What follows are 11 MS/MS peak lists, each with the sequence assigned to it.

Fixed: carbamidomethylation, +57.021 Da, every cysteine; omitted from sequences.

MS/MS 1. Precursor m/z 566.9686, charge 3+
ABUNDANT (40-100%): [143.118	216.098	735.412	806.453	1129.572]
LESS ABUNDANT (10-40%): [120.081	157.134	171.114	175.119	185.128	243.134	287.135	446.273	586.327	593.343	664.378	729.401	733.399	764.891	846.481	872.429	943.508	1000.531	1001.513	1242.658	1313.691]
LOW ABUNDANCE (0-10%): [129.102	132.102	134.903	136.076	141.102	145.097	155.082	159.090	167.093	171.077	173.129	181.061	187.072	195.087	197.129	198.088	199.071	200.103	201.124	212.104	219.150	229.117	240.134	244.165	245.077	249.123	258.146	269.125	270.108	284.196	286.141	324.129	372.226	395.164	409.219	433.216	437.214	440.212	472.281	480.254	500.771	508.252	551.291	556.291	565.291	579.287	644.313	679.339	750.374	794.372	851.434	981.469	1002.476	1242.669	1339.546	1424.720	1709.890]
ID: GISQAIEGHAAAFGTIR
Match confidence: firm
Fragment ions: {"120.081": "imm(F)", "143.118": "a2+", "157.134": "AI-CO internal", "167.093": "GH-CO internal", "171.114": "b2+", "173.129": "IS-CO internal", "175.119": "y1+", "185.128": "AI internal", "187.072": "EG internal", "195.087": "GH internal", "198.088": "SQ-H2O internal", "200.103": "QA internal", "201.124": "IS internal", "216.098": "SQ internal", "240.134": "b3-H2O+", "243.134": "IE internal", "258.146": "b3+", "269.125": "SQA-H2O internal", "287.135": "SQA internal", "324.129": "EGH internal", "372.226": "y3-NH3+", "437.214": "IEGH internal", "440.212": "b5-NH3+", "446.273": "y4+", "500.771": "y10++", "556.291": "y11-H2O++", "565.291": "y11++", "593.343": "y5+", "664.378": "y6+", "735.412": "y7+", "764.891": "y15++", "806.453": "y8+", "943.508": "y9+", "1000.531": "y10+", "1129.572": "y11+", "1242.658": "y12+", "1313.691": "y13+", "1424.720": "y14-NH3+"}

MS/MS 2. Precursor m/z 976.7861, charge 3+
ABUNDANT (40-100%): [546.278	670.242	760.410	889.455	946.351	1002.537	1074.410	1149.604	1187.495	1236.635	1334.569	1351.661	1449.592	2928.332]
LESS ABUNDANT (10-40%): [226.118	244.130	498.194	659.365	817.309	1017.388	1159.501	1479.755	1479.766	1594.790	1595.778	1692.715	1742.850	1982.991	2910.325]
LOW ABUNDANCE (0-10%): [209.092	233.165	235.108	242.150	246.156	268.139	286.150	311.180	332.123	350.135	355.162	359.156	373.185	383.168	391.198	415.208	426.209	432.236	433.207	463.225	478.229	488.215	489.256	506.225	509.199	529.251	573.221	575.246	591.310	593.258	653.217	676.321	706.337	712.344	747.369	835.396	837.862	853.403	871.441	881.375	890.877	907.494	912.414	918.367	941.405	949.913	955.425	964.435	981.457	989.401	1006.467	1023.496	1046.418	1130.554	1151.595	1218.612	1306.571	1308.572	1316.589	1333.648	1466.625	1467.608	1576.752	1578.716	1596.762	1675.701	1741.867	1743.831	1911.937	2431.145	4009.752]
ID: (-17.03)-QRDDGDFEAGLFDKDSFIETLGGWAR
Match confidence: firm
Fragment ions: {"235.108": "SF internal", "242.150": "AGL internal", "244.130": "DK internal", "246.156": "y2+", "268.139": "b2+", "332.123": "DSF-H2O internal", "350.135": "DSF internal", "359.156": "DKD internal", "383.168": "b3+", "391.198": "FDK internal", "415.208": "y3-NH3+", "432.236": "y3+", "433.207": "GLFD internal", "478.229": "KDSF internal", "489.256": "y4+", "498.194": "b4+", "506.225": "FDKD internal", "509.199": "b9++", "529.251": "y5-NH3+", "546.278": "y5+", "653.217": "b6-NH3+", "659.365": "y6+", "670.242": "b6+", "760.410": "y7+", "817.309": "b7+", "837.862": "b15-H2O++", "871.441": "y15++", "881.375": "b16-H2O++", "889.455": "y8+", "946.351": "b8+", "989.401": "a9+", "1002.537": "y9+", "1017.388": "b9+", "1046.418": "a10+", "1074.410": "b10+", "1149.604": "y10+", "1159.501": "a11+", "1187.495": "b11+", "1218.612": "y11-H2O+", "1236.635": "y11+", "1306.571": "a12+", "1333.648": "y12-H2O+", "1334.569": "b12+", "1351.661": "y12+", "1449.592": "b13+", "1479.755": "y13+", "1594.790": "y14+", "1675.701": "b15-NH3+", "1692.715": "b15+", "1741.867": "y15+", "1911.937": "y17+", "1982.991": "y18+", "2431.145": "y22+", "2928.332": "parent+"}

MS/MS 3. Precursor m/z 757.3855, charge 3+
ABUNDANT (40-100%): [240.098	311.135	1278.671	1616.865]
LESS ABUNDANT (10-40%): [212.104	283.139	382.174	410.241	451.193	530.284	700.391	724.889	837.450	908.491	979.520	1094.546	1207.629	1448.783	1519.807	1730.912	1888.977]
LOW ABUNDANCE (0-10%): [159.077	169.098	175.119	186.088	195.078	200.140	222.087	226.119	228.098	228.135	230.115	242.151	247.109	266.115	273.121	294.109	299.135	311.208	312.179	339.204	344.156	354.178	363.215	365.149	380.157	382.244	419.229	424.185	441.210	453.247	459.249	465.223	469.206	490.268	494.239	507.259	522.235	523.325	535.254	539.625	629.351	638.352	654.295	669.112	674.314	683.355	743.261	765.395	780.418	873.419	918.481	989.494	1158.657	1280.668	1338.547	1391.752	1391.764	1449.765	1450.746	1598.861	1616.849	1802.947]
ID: (-17.03)-QQAASANPAGLALDAAHAVAFHR
Match confidence: firm
Fragment ions: {"159.077": "AS internal", "169.098": "PA internal", "175.119": "y1+", "186.088": "AN internal", "212.104": "a2+", "222.087": "b2-H2O+", "226.119": "PAG internal", "230.115": "AAS internal", "240.098": "b2+", "242.151": "AGL internal", "273.121": "SAN internal", "283.139": "a3+", "294.109": "b3-NH3+", "311.135": "b3+", "312.179": "y2+", "339.204": "PAGL internal", "344.156": "ASAN internal", "354.178": "a4+", "365.149": "b4-NH3+", "382.174": "b4+", "410.241": "PAGLA internal", "419.229": "y7++", "441.210": "a5+", "451.193": "b5-H2O+", "459.249": "y3+", "469.206": "b5+", "490.268": "y9++", "522.235": "b6-H2O+", "523.325": "PAGLAL internal", "530.284": "y4+", "629.351": "y5+", "654.295": "b7+", "683.355": "y6-NH3+", "700.391": "y6+", "724.889": "y14++", "837.450": "y7+", "908.491": "y8+", "979.520": "y9+", "1094.546": "y10+", "1207.629": "y11+", "1278.671": "y12+", "1391.752": "y13+", "1448.783": "y14+", "1519.807": "y15+", "1598.861": "y16-H2O+", "1616.865": "y16+", "1730.912": "y17+", "1888.977": "y19+"}

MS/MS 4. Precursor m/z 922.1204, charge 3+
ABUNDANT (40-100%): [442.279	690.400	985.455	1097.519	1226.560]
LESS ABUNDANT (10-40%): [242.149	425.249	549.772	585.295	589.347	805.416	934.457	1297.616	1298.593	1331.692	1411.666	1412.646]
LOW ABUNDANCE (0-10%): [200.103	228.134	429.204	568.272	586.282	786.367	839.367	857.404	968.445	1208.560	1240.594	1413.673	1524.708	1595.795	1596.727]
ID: LQGSEAEAAQLAALNAEYEDTFPGLR
Match confidence: firm
Fragment ions: {"200.103": "AQ internal", "228.134": "LN internal", "242.149": "b2+", "425.249": "y4-NH3+", "442.279": "y4+", "568.272": "b6-H2O+", "586.282": "b6+", "589.347": "y5+", "690.400": "y6+", "786.367": "b8+", "805.416": "y7+", "857.404": "b9+", "934.457": "y8+", "968.445": "b10-NH3+", "985.455": "b10+", "1097.519": "y9+", "1208.560": "y10-H2O+", "1226.560": "y10+", "1240.594": "b13+", "1297.616": "y11+", "1411.666": "y12+", "1524.708": "y13+", "1595.795": "y14+"}

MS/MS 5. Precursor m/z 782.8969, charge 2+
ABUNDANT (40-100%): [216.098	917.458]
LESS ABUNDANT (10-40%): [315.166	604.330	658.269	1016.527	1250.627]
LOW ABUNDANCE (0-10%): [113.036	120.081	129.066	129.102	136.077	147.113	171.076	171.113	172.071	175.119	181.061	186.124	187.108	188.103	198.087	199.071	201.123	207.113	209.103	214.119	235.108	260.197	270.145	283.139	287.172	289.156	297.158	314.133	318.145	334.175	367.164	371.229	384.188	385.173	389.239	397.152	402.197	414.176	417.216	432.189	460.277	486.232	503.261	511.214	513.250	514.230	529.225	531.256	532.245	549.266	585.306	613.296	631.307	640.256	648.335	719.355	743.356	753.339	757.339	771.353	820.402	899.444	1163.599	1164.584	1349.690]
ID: TNVSFVPTDGSAELK
Match confidence: firm
Fragment ions: {"120.081": "imm(F)", "129.102": "y1-H2O+", "147.113": "y1+", "186.124": "NV-CO internal", "187.108": "VS internal", "188.103": "a2+", "198.087": "b2-H2O+", "199.071": "b2-NH3+", "207.113": "SF-CO internal", "214.119": "NV internal", "216.098": "b2+", "235.108": "SF internal", "260.197": "y2+", "287.172": "a3+", "297.158": "b3-H2O+", "314.133": "PTD internal", "315.166": "b3+", "334.175": "VSF internal", "371.229": "y3-H2O+", "384.188": "b4-H2O+", "385.173": "b4-NH3+", "389.239": "y3+", "402.197": "b4+", "460.277": "y4+", "529.225": "PTDGSA internal", "531.256": "b5-H2O+", "532.245": "b5-NH3+", "549.266": "b5+", "604.330": "y6+", "631.307": "b6-NH3+", "648.335": "b6+", "719.355": "y7+", "820.402": "y8+", "899.444": "y9-H2O+", "917.458": "y9+", "1016.527": "y10+", "1163.599": "y11+", "1250.627": "y12+", "1349.690": "y13+"}

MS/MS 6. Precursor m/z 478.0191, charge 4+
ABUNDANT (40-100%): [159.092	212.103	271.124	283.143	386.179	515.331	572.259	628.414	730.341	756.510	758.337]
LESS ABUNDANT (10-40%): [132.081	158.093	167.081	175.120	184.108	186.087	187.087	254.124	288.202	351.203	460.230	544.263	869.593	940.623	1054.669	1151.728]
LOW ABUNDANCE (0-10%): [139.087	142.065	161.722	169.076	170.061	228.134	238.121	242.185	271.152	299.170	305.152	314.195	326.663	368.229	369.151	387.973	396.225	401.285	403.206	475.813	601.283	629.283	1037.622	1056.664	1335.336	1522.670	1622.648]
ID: NRDWWPNALKLNILR
Match confidence: firm
Fragment ions: {"158.093": "y1-NH3+", "159.092": "imm(W)", "175.120": "y1+", "184.108": "PN-CO internal", "186.087": "NA internal", "212.103": "PN internal", "228.134": "LN internal", "242.185": "LK internal", "254.124": "b2-NH3+", "271.152": "b2+", "283.143": "PNA internal", "288.202": "y2+", "299.170": "NAL internal", "369.151": "b3-NH3+", "386.179": "b3+", "396.225": "PNAL internal", "401.285": "y3+", "515.331": "y4+", "544.263": "a4+", "572.259": "b4+", "628.414": "y5+", "730.341": "a5+", "756.510": "y6+", "758.337": "b5+", "869.593": "y7+", "940.623": "y8+", "1054.669": "y9+", "1151.728": "y10+"}

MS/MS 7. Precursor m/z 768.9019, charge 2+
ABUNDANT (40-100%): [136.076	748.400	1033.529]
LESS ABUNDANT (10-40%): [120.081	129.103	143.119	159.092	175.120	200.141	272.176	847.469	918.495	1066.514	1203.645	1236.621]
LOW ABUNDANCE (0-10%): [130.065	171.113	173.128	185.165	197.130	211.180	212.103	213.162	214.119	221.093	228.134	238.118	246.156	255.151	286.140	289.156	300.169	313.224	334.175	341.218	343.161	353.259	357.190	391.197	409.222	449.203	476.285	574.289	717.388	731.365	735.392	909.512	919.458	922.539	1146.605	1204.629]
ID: GLYGLDAVPIEYAR
Match confidence: good
Fragment ions: {"136.076": "imm(Y)", "143.119": "a2+", "171.113": "b2+", "175.120": "y1+", "197.130": "VP internal", "221.093": "YG internal", "246.156": "y2+", "286.140": "GLD internal", "334.175": "b3+", "391.197": "b4+", "409.222": "y3+", "449.203": "YGLD internal", "574.289": "PIEYA internal", "731.365": "y6-NH3+", "748.400": "y6+", "847.469": "y7+", "918.495": "y8+", "1033.529": "y9+", "1146.605": "y10+", "1203.645": "y11+"}

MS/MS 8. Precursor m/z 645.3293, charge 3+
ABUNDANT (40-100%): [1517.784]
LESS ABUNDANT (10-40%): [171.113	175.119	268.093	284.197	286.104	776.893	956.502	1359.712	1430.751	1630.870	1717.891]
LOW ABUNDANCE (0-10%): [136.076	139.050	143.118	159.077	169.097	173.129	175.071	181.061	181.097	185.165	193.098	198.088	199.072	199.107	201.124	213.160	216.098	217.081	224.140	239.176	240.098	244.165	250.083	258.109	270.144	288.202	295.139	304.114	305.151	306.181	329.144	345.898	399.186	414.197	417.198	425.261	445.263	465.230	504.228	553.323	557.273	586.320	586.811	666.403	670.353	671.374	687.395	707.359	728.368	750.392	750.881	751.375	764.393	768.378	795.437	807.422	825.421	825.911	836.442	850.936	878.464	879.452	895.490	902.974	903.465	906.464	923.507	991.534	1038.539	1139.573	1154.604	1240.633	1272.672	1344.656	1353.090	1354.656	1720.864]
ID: (+42.01)-SSSLSASTYLAHIENRR
Match confidence: firm
Fragment ions: {"136.076": "imm(Y)", "159.077": "SA internal", "173.129": "SL-CO internal", "175.071": "SS internal", "175.119": "y1+", "199.072": "b2-H2O+", "201.124": "SL internal", "217.081": "b2+", "286.104": "b3-H2O+", "304.114": "b3+", "399.186": "b4-H2O+", "417.198": "b4+", "445.263": "y3+", "504.228": "b5+", "557.273": "y4-NH3+", "586.320": "y9++", "687.395": "y5+", "707.359": "y12-NH3++", "750.392": "y13-H2O++", "750.881": "y13-NH3++", "807.422": "y6-NH3+", "850.936": "y15-NH3++", "878.464": "y7-NH3+", "895.490": "y7+", "902.974": "y16++", "991.534": "y8-NH3+", "1154.604": "y9-NH3+", "1272.672": "y10+", "1359.712": "y11+", "1430.751": "y12+", "1517.784": "y13+", "1630.870": "y14+", "1717.891": "y15+"}

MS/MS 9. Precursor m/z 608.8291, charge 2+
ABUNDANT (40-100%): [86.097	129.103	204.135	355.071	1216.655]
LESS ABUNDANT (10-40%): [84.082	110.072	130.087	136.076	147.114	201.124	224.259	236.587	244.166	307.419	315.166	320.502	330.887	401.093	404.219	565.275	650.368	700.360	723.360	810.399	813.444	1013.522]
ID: LSRDDLLAEGK
Match confidence: firm
Fragment ions: {"84.082": "imm(K-NH3)", "86.097": "imm(L/I)", "129.103": "y1-H2O+", "130.087": "y1-NH3+", "147.114": "y1+", "201.124": "b2+", "204.135": "y2+", "315.166": "y3-H2O+", "404.219": "y4+", "700.360": "b6+", "813.444": "b7+", "1013.522": "b9+", "1216.655": "parent+"}

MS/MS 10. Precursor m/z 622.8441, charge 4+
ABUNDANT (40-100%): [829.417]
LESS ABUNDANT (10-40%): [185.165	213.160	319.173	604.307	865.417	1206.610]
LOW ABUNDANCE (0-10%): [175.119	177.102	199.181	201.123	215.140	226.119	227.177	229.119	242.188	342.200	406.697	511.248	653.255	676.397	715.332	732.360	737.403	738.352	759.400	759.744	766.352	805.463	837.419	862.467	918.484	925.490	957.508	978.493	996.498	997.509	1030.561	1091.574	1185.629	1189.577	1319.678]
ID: LVGGGTENHLVLLDLKPQGIDGSR
Match confidence: good
Fragment ions: {"175.119": "y1+", "185.165": "a2+", "199.181": "LL-CO internal", "201.123": "LD-CO internal", "213.160": "b2+", "226.119": "PQ internal", "227.177": "LL internal", "229.119": "LD internal", "242.188": "a3+", "319.173": "y3+", "342.200": "LLD internal", "406.697": "y8-NH3++", "511.248": "PQGID internal", "604.307": "y6+", "715.332": "y7-NH3+", "732.360": "y7+", "759.400": "y22+++", "829.417": "y8+", "837.419": "a9+", "865.417": "b9+", "957.508": "y9+", "978.493": "b10+", "1185.629": "y11+"}

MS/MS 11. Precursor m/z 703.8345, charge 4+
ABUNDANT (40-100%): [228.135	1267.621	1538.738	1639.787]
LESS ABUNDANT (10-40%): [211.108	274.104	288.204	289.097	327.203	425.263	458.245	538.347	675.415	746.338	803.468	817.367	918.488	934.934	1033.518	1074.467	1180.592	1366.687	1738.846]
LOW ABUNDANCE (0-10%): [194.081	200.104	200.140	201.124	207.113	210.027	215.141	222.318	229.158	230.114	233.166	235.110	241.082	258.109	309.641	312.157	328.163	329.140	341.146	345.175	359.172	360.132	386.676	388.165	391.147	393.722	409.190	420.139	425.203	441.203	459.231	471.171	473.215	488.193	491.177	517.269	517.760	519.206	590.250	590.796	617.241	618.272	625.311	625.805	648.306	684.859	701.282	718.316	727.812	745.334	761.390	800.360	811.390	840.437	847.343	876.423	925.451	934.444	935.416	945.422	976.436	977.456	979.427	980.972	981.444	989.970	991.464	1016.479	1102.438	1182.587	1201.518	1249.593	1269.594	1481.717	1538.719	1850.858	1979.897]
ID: VQVMCQAQEVTGDVSFDDQHLHLR
Match confidence: firm
Fragment ions: {"200.104": "QA internal", "200.140": "a2+", "201.124": "VT internal", "207.113": "SF-CO internal", "211.108": "b2-NH3+", "228.135": "b2+", "230.114": "QE-CO internal", "235.110": "SF internal", "258.109": "QE internal", "274.104": "TGD internal", "288.204": "y2+", "289.097": "CQ internal", "327.203": "b3+", "328.163": "QAQ internal", "345.175": "y8+++", "359.172": "QVM internal", "360.132": "CQA internal", "391.147": "VMC internal", "393.722": "y6-NH3++", "420.139": "MCQ internal", "425.263": "y3+", "458.245": "b4+", "488.193": "CQAQ internal", "491.177": "MCQA internal", "517.269": "y8++", "519.206": "QVMC internal", "538.347": "y4+", "590.796": "y9++", "618.272": "b5+", "625.311": "y10-H2O++", "625.805": "y10-NH3++", "675.415": "y5+", "746.338": "b6+", "803.468": "y6+", "811.390": "y14-H2O++", "817.367": "b7+", "918.488": "y7+", "925.451": "y16-H2O++", "934.444": "y16++", "945.422": "b8+", "989.970": "y17-NH3++", "1016.479": "y8-NH3+", "1033.518": "y8+", "1074.467": "b9+", "1180.592": "y9+", "1249.593": "y10-H2O+", "1267.621": "y10+", "1366.687": "y11+", "1481.717": "y12+", "1538.738": "y13+", "1639.787": "y14+", "1738.846": "y15+", "1850.858": "y16-NH3+"}

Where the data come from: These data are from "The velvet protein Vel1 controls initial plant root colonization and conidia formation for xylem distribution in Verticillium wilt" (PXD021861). Sampled organism(s): Verticillium dahliae JR2. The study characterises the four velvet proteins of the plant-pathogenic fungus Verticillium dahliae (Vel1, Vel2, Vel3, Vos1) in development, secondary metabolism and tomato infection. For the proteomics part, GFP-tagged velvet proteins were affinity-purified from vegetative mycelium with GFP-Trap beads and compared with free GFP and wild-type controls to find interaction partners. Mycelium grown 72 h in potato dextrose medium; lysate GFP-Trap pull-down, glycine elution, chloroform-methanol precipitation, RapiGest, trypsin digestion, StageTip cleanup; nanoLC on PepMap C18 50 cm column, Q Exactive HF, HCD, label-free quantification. The protein sample was treated with trypsin for digestion. Source instrument: Q Exactive HF. These are deconvoluted peaks, so an ion of higher charge, the precursor included, can appear at its 1+ m/z.